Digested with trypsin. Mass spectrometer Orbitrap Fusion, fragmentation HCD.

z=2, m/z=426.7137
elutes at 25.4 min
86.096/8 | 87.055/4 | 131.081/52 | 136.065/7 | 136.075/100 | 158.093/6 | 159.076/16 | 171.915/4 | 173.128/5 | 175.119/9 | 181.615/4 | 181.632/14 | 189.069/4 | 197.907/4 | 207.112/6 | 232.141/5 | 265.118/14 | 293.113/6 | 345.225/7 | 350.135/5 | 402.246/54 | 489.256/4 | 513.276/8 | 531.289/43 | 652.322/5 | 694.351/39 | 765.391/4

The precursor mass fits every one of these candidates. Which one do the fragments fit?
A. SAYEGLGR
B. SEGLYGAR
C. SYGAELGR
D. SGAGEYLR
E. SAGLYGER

Choose A, SAYEGLGR. b and y ions that find a matching peak: 8 for A, 2 for B, 4 for C, 2 for D and 4 for E.

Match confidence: 0.99
Identified fragments: 86.096: immonium L/I | 131.081: a2 | 136.075: immonium Y | 158.093: y1-17 | 159.076: b2 | 175.119: y1 | 232.141: y2 | 265.118: int. YE-28 | 293.113: int. YE | 345.225: y3 | 350.135: int. YEG | 402.246: y4 | 513.276: y5-18 | 531.289: y5 | 694.351: y6 | 765.391: y7